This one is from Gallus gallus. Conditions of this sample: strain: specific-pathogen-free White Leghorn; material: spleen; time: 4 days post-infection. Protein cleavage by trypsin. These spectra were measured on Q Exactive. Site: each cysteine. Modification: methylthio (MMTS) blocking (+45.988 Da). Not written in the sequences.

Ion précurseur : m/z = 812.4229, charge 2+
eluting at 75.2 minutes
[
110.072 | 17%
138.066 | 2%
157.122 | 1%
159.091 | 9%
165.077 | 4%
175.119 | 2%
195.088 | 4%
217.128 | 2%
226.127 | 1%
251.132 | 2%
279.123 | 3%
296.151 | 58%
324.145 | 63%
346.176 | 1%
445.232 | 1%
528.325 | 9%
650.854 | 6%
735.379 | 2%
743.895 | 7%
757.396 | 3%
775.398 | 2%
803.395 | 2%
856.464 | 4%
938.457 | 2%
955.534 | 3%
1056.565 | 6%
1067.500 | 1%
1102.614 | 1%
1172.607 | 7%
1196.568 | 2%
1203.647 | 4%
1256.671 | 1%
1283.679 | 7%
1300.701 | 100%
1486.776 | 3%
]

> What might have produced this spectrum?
{"HWPFTVVNDAGRPK": "confident, 99%"}

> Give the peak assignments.
110.07 [imm(H)]; 159.09 [imm(W)]; 296.15 [a2]; 324.15 [b2]; 346.18 [internal PFT]; 528.33 [y5]; 650.85 [y12^2]; 735.38 [y13-17^2]; 743.90 [y13^2]; 757.40 [y7]; 856.46 [y8]; 955.53 [y9]; 1203.65 [y11]; 1283.68 [y12-17]; 1300.70 [y12]; 1486.78 [y13]

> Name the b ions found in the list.
b2.

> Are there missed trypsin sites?
No missed cleavages.

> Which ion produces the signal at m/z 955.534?
The signal at m/z 955.534 is annotated y9: the last 9 residues (VVNDAGRPK), charge 1+.

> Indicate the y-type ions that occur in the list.
y5, y7, y8, y9, y11, y12 and y13.